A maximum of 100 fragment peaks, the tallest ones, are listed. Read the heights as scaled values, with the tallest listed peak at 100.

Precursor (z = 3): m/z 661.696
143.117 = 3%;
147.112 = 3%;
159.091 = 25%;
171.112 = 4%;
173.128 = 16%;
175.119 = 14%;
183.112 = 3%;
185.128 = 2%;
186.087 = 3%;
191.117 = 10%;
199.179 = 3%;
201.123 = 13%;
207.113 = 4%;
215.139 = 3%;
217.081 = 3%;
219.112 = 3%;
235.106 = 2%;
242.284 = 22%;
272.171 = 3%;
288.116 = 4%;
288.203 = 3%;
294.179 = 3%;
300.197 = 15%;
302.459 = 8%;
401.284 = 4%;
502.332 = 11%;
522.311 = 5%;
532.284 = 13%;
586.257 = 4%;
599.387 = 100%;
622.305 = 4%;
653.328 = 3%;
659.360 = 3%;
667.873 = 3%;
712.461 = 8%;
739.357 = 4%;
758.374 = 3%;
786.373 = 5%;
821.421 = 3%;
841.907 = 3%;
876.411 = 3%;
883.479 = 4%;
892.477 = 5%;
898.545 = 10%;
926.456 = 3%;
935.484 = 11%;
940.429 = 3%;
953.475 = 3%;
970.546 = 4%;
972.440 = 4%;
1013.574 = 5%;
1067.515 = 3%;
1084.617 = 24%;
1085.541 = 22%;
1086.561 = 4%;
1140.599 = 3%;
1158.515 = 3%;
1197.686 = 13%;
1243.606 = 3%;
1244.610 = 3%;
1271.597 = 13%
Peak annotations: Imm-W (159.091); a2 (173.128); y1 (175.119); b2-H2O (183.112); internal-IA (185.128); b2 (201.123); internal-TL (215.139); internal-SE (217.081); internal-SEA (288.116); y2 (288.203); y5++ (300.197); y3 (401.284); y4 (502.332); y5 (599.387); y11-NH3++ (659.360); y11++ (667.873); y6 (712.461); a7 (758.374); b7 (786.373); y15-NH3++ (883.479); y7 (898.545); y16++ (935.484); y8 (1013.574); b10-H2O (1067.515); y9 (1084.617); b10 (1085.541); y10 (1197.686); a11 (1243.606); a11 isotope (1244.610); b11 (1271.597)
Leading candidate: LSEATFHIADWLPTLLR 0.99
Monoisotopic mass: 1982.0625 Da; Backbone bonds with an ion: 13 of 16; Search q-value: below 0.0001

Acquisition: Organism of origin: Nasonia vitripennis. Proteins were cut into peptides with trypsin. Recorded on Q Exactive HF.